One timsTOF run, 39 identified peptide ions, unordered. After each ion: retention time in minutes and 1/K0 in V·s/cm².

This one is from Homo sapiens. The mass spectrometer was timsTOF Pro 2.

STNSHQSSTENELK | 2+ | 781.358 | 9.4 min | 1.007
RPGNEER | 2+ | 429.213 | 1.0 min | 0.757
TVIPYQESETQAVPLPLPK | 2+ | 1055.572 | 90.9 min | 1.247
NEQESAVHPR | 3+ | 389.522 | 9.4 min | 0.708
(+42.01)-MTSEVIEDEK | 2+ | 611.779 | 58.9 min | 0.904
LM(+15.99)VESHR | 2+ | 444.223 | 10.3 min | 0.768
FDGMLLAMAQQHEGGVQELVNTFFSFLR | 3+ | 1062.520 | 106.1 min | 1.082
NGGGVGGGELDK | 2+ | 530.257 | 17.2 min | 0.833
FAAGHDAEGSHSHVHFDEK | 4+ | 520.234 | 17.2 min | 0.817
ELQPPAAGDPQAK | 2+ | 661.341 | 32.2 min | 0.920
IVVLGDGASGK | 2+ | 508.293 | 40.2 min | 0.833
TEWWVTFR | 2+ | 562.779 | 84.3 min | 0.866
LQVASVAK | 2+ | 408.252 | 28.3 min | 0.756
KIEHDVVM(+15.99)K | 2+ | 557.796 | 9.6 min | 0.863
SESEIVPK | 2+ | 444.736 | 22.9 min | 0.777
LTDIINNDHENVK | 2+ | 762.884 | 35.1 min | 1.001
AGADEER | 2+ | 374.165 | 3.1 min | 0.699
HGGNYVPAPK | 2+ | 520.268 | 16.3 min | 0.844
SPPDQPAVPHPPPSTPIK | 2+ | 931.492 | 48.9 min | 1.098
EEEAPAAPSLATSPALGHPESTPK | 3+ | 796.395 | 56.9 min | 1.003
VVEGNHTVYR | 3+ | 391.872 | 13.8 min | 0.725
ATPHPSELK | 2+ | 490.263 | 13.5 min | 0.820
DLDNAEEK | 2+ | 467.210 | 12.5 min | 0.827
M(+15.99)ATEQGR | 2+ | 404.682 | 2.0 min | 0.712
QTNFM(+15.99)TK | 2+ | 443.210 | 11.9 min | 0.777
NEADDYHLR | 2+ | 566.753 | 20.1 min | 0.879
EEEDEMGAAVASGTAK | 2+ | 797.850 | 35.2 min | 1.000
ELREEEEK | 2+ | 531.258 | 9.0 min | 0.858
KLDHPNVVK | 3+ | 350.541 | 13.3 min | 0.715
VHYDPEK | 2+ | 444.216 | 10.4 min | 0.828
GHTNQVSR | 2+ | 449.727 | 2.6 min | 0.767
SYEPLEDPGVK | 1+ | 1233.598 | 45.4 min | 1.540
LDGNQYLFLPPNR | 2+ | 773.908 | 78.5 min | 1.021
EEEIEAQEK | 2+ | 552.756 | 15.0 min | 0.868
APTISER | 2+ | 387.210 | 15.3 min | 0.743
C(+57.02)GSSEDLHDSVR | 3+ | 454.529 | 15.0 min | 0.793
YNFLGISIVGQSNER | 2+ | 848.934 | 91.7 min | 1.085
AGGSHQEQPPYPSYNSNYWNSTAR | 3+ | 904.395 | 53.6 min | 0.960
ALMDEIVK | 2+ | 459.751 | 59.8 min | 0.793